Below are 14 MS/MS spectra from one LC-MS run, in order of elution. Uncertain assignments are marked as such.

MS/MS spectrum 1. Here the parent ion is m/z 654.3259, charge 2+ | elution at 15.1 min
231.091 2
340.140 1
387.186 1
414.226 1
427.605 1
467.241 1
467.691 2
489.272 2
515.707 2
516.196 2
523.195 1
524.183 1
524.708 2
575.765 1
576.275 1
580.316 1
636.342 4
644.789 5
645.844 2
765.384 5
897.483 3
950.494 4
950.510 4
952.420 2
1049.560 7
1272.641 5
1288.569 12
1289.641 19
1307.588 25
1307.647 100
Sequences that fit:
* EEVGKEFNVTR [90%]
Explained intensity: 56%
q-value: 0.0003
Measured neutral mass: 1306.637 Da
What each peak is: 467.24 = y8-NH3++, 489.27 = y4+, 636.34 = y5+, 765.38 = y6+, 950.51 = y8+, 1049.56 = y9+, 1307.65 = parent+

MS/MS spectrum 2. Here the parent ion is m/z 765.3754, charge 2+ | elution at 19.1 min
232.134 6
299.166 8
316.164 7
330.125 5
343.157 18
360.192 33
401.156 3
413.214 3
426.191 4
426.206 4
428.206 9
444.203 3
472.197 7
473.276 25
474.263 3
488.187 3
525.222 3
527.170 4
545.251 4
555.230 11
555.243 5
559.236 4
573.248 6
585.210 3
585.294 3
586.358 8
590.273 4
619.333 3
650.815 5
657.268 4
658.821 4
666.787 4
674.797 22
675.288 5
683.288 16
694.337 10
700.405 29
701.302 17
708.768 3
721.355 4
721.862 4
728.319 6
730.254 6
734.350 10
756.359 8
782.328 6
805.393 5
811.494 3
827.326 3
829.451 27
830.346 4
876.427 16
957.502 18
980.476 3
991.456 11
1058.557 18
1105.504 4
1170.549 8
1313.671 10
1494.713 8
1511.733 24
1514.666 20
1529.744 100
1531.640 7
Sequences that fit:
* AAAEETQENLIQGR [99%]
Explained intensity: 60%
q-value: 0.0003
Measured neutral mass: 1528.736 Da
What each peak is: 232.13 = y2+, 299.17 = IQG internal, 330.13 = AEE internal, 343.16 = b4+, 360.19 = y3+, 444.20 = a5+, 472.20 = b5+, 473.28 = y4+, 545.25 = a6+, 555.24 = b6-H2O+, 573.25 = b6+, 585.29 = y10-H2O++, 586.36 = y5+, 658.82 = y11++, 683.29 = b7-H2O+, 694.34 = y12++, 700.41 = y6+, 701.30 = b7+, 756.36 = parent-H2O++, 829.45 = y7+, 830.35 = b8+, 957.50 = y8+, 1058.56 = y9+, 1170.55 = b11+, 1529.74 = parent+

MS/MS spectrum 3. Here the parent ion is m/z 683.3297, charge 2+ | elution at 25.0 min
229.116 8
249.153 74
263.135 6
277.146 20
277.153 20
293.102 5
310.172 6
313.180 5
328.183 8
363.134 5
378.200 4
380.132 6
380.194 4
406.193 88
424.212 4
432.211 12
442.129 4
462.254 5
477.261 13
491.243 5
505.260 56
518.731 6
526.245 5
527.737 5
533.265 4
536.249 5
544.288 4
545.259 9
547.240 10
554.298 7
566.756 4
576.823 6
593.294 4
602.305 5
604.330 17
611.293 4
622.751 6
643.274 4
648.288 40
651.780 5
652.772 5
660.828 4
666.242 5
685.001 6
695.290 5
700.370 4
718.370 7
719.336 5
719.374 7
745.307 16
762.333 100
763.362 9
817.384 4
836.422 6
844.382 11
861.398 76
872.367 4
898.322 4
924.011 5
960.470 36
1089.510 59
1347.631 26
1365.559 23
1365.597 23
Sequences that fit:
* LYEVTGKENYK plus a sodium ion in place of a proton (+21.982 Da), site not determined [90%]
Measured neutral mass: 1364.645 Da
What each peak is: 249.15 = a2+, 277.15 = b2+, 310.17 = y2+, 378.20 = a3+, 406.19 = b3+, 424.21 = y3+, 505.26 = b4+, 536.25 = y9-H2O++, 545.26 = y9++, 844.38 = y7-NH3+, 861.40 = y7+, 960.47 = y8+, 1089.51 = y9+

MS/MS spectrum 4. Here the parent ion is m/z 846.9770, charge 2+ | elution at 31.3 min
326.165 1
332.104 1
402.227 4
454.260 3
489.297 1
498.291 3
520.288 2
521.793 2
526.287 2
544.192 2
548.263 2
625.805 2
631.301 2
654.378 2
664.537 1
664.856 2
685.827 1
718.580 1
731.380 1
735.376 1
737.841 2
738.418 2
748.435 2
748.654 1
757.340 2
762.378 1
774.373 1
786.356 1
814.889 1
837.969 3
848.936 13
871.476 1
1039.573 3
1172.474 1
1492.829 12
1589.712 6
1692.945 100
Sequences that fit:
* SLPEVKPAPITSAPGTK [70%]
Measured neutral mass: 1691.939 Da
What each peak is: 402.23 = y4+, 498.29 = a5+, 520.29 = y11++, 526.29 = b5+, 654.38 = b6+, 738.42 = y15-NH3++, 837.97 = parent-H2O++, 871.48 = y9+, 1039.57 = y11+, 1492.83 = y15+, 1692.95 = parent+

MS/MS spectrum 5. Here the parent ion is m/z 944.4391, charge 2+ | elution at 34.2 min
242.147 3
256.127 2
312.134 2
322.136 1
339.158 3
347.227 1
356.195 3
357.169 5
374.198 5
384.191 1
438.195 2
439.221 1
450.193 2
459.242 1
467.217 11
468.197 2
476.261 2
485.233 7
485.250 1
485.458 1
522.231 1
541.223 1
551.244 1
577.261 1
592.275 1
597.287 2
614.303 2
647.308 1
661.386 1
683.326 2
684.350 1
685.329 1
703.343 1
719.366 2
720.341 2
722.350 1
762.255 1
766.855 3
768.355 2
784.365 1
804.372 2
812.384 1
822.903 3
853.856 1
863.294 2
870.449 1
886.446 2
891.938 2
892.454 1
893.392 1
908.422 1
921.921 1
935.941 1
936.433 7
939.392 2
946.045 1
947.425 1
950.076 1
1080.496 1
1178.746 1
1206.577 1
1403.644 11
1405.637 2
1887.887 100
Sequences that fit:
* ENIQPTEEEVNEEISK [80%]
Measured neutral mass: 1886.864 Da
What each peak is: 339.16 = b3-H2O+, 347.23 = y3+, 357.17 = b3+, 459.24 = y4-NH3+, 467.22 = b4-H2O+, 476.26 = y4+, 485.23 = b4+, 683.33 = b6+, 719.37 = y6+, 812.38 = b7+, 822.90 = y14++, 935.94 = parent-NH3++, 1403.64 = y12+

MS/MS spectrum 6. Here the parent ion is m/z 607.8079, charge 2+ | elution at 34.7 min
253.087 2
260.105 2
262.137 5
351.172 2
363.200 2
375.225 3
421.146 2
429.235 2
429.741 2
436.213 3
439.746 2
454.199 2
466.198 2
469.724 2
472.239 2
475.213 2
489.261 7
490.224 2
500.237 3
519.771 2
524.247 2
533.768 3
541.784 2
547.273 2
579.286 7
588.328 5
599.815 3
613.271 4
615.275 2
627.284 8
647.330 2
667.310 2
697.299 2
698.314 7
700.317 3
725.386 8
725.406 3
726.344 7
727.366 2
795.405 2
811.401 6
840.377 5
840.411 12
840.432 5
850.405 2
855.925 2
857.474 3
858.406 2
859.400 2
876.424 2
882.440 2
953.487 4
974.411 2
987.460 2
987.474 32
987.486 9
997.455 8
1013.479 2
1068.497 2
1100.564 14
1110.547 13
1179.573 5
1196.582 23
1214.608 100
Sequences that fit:
* NLFDHVNIDK [99%]
Explained intensity: 52%
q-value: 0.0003
Measured neutral mass: 1213.601 Da
What each peak is: 262.14 = y2+, 351.17 = HVN internal, 363.20 = y6++, 375.23 = y3+, 466.20 = DHVN internal, 472.24 = y4-NH3+, 489.26 = y4+, 490.22 = b4+, 541.78 = y9-H2O++, 588.33 = y5+, 627.28 = b5+, 725.39 = y6+, 726.34 = b6+, 840.38 = b7+, 840.41 = y7+, 953.49 = b8+, 987.49 = y8+, 1068.50 = b9+, 1100.56 = y9+, 1214.61 = parent+

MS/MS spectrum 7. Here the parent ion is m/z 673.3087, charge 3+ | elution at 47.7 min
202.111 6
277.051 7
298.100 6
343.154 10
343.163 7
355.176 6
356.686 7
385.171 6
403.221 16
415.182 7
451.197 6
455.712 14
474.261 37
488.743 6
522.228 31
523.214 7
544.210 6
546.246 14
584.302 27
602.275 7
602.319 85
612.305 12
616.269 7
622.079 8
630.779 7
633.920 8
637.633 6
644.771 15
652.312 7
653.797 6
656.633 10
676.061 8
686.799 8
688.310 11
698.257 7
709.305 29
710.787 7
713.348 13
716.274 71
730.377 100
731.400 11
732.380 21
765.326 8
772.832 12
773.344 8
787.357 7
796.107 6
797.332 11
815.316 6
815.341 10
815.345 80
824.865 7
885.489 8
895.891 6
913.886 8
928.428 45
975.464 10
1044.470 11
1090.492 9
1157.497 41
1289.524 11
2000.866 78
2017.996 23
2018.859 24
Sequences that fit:
* EARDDEVIDNMQQALDR [99%]
Explained intensity: 56%
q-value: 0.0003
Measured neutral mass: 2016.904 Da
What each peak is: 356.69 = y6-H2O++, 403.22 = y3+, 455.71 = b8-H2O++, 474.26 = y4+, 522.23 = b9++, 584.30 = y5-H2O+, 602.32 = y5+, 644.77 = b11++, 713.35 = y6-NH3+, 716.27 = b6+, 730.38 = y6+, 772.83 = b13++, 797.33 = b7-H2O+, 815.35 = b7+, 913.89 = b16-NH3++, 928.43 = b8+, 975.46 = y8+, 1090.49 = y9+, 1157.50 = b10+

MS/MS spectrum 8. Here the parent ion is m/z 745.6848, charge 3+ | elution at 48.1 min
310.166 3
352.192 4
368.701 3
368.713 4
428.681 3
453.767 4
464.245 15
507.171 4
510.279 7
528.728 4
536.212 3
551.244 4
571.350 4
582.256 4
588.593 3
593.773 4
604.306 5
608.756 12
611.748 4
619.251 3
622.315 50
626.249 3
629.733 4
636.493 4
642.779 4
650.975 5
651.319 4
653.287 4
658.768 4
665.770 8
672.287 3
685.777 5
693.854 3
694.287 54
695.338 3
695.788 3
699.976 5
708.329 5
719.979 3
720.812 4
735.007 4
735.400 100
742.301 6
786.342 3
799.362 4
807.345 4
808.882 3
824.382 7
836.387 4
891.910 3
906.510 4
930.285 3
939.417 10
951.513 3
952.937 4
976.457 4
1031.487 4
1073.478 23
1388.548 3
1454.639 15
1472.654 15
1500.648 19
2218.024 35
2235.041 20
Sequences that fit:
* TDVEHIENYDNGIIGTGPYK [99%]
Explained intensity: 57%
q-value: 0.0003
Measured neutral mass: 2234.033 Da
What each peak is: 464.25 = y4+, 510.28 = y10++, 551.24 = b9++, 582.26 = b5+, 604.31 = y6-H2O+, 608.76 = b10++, 622.32 = y6+, 665.77 = b11++, 685.78 = b12-NH3++, 694.29 = b12++, 695.34 = b6+, 735.40 = y7+, 824.38 = b7+, 1472.65 = a13+, 1500.65 = b13+, 2235.04 = parent+

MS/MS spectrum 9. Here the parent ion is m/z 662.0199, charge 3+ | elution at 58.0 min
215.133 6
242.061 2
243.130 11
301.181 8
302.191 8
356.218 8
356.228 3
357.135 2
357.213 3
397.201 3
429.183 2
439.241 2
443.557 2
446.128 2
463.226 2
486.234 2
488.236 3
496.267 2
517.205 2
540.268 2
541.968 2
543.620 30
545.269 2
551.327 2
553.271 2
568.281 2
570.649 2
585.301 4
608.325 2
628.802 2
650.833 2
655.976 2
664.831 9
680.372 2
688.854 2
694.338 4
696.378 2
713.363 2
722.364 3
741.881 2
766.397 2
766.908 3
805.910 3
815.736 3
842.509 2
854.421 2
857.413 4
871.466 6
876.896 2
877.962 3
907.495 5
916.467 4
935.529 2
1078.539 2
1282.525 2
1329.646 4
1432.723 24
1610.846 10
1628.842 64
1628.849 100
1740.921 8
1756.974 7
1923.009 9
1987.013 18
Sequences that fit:
* ELIPVGTMVHNIELHPGK [90%]
Explained intensity: 49%
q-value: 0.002
Measured neutral mass: 1983.038 Da
What each peak is: 243.13 = b2+, 301.18 = y3+, 356.22 = b3+, 486.23 = PVGTM internal, 543.62 = y15+++, 551.33 = y5+, 585.30 = PVGTMV internal, 680.37 = y6+, 766.40 = y14++, 805.91 = y15-H2O++, 871.47 = y16++, 907.50 = y8+, 1432.72 = y13+, 1610.85 = y15-H2O+, 1628.85 = y15+

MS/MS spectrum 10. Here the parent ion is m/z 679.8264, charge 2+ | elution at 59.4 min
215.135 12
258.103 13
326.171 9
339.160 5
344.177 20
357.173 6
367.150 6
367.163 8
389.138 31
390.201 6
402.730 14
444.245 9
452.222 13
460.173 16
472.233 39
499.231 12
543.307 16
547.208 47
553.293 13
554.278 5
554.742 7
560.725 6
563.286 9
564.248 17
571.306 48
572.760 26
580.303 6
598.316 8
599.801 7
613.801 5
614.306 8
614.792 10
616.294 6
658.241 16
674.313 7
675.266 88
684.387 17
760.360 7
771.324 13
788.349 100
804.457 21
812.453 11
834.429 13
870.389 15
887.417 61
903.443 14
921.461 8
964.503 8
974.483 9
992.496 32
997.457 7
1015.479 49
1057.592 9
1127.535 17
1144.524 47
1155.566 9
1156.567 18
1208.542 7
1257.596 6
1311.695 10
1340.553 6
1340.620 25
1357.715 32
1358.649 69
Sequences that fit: unknown
Measured neutral mass: 1357.638 Da

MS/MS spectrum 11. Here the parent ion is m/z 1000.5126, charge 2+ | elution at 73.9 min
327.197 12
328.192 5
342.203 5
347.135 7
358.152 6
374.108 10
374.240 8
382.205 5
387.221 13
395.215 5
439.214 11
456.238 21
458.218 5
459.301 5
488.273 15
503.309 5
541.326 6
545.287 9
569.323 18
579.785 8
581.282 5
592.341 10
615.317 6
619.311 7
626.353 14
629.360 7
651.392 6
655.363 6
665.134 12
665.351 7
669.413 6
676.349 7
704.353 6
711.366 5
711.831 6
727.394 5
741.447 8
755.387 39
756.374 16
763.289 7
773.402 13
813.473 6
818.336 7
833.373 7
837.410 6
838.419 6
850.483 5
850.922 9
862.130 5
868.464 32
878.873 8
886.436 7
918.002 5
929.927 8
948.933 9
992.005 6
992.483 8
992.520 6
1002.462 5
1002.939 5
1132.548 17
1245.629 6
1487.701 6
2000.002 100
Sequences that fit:
* NLVEIGEIGTTTSEYVFK [85%]
Explained intensity: 45%
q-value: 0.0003
Measured neutral mass: 1999.011 Da
What each peak is: 327.20 = b3+, 439.21 = b4-NH3+, 456.24 = b4+, 541.33 = a5+, 569.32 = b5+, 626.35 = b6+, 727.39 = a7+, 755.39 = b7+, 837.41 = y15++, 850.48 = b8-H2O+, 868.46 = b8+, 992.01 = parent-NH3++, 1132.55 = y10+, 1245.63 = y11+, 2000.00 = parent+

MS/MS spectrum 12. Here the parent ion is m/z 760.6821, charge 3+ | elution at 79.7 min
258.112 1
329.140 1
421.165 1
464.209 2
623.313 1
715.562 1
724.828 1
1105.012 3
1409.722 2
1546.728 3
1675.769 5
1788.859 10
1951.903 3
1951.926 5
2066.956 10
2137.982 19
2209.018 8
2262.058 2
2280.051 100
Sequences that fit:
* AAADYLEVPLYHYLGGFNTK with a calcium ion in place of two protons (+37.947 Da) (unlocalised) [40%]
Measured neutral mass: 2279.024 Da
What each peak is: 329.14 = b4+, 623.31 = y6+, 1105.01 = y19++, 1409.72 = y12+, 1675.77 = y14+, 1788.86 = y15+, 1951.93 = y16+, 2066.96 = y17+, 2137.98 = y18+, 2209.02 = y19+, 2280.05 = parent+

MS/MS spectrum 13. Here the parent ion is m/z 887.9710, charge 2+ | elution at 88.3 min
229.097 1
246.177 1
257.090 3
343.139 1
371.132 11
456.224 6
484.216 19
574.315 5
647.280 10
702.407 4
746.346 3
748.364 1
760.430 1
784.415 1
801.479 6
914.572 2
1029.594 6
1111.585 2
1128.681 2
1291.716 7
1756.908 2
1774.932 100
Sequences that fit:
* C[Carbamidomethyl]IN[Ammonia-loss]LYVDLVKNDVVK [65%]
Measured neutral mass: 1773.927 Da
What each peak is: 246.18 = y2+, 343.14 = a3+, 371.13 = b3+, 456.22 = a4+, 484.22 = b4+, 574.32 = y5+, 647.28 = b5+, 702.41 = y6+, 746.35 = b6+, 801.48 = y7+, 914.57 = y8+, 1029.59 = y9+, 1128.68 = y10+, 1291.72 = y11+, 1774.93 = parent+

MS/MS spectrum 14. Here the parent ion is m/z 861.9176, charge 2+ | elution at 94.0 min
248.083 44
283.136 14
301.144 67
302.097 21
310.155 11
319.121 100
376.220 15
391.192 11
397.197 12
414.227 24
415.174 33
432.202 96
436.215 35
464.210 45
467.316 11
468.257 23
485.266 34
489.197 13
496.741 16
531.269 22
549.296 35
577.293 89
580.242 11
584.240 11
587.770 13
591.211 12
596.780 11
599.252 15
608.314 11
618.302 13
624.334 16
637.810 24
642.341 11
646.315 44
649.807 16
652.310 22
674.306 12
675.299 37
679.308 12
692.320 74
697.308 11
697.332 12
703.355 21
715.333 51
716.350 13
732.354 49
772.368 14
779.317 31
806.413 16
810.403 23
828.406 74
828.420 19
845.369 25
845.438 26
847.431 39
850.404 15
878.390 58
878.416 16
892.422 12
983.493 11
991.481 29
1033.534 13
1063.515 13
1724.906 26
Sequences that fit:
* VSNYIDWINSVIAN[Deamidated]N [60%]
* VSNYIDWINSVIANN[Deamidated] [35%]
Measured neutral mass: 1721.821 Da
What each peak is for the leading candidate: 248.08 = y2+, 283.14 = b3-H2O+, 301.14 = b3+, 302.10 = y3-NH3+, 319.12 = y3+, 391.19 = NYI internal, 415.17 = y4-NH3+, 432.20 = y4+, 436.22 = a4+, 464.21 = b4+, 531.27 = y5+, 549.30 = a5+, 577.29 = b5+, 618.30 = y6+, 674.31 = b6-H2O+, 675.30 = b6-NH3+, 692.32 = b6+, 715.33 = y7-NH3+, 732.35 = y7+, 828.41 = y8-NH3+, 845.44 = y8+, 850.40 = a7+, 878.42 = b7+, 991.48 = b8+

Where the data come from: The peptides result from digestion with trypsin.